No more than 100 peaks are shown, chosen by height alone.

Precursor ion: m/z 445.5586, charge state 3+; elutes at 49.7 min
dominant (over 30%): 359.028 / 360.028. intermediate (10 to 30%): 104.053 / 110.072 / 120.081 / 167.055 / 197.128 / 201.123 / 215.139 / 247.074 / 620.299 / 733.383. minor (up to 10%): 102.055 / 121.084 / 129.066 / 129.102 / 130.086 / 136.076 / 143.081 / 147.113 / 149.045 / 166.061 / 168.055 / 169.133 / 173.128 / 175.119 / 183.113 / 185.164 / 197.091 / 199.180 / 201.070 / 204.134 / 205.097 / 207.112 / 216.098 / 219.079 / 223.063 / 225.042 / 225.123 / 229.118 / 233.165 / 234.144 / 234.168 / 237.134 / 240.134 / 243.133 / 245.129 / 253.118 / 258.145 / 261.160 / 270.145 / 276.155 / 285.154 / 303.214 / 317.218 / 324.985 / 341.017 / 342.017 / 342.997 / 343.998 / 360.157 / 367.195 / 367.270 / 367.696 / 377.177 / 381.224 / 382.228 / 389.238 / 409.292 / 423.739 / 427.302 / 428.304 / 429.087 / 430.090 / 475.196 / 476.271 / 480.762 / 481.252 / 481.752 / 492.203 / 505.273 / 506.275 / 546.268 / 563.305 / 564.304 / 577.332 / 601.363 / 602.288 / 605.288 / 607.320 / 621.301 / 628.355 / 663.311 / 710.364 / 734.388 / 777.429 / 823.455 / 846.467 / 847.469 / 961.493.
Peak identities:
620.30: y5
104.05: imm(M)
733.38: y6
215.14: a2
505.27: y4
129.10: y1-H2O
147.11: y1
734.39: y6 iso1
621.30: y5 iso1
303.21: y2
360.16: internal IMD
481.25: y8^2+
130.09: y1-NH3
367.20: y6^2+
102.06: a1
961.49: y8
481.75: y8^2+ iso1
846.47: y7
243.13: b2
423.74: y7^2+
506.28: y4 iso1
225.12: b2-H2O
367.70: y6^2+ iso1
847.47: y7 iso1
602.29: b5
Rank 1: EIMDIIDSDRK, 0.99
PTMs: none
Molecular formula: C55H95N15O21S
Bond coverage: 8 of 10
From protein: FACT complex subunit spt16 (dre4, Q8IRG6)
Species: Drosophila melanogaster
Specificity: one end was not made by the enzyme
Residues whose order the peaks leave open: E1-I2, S8-D9

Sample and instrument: Sample origin: Drosophila melanogaster. Digestion enzyme: trypsin. Fragmentation was carried out by HCD, with Q Exactive as the instrument.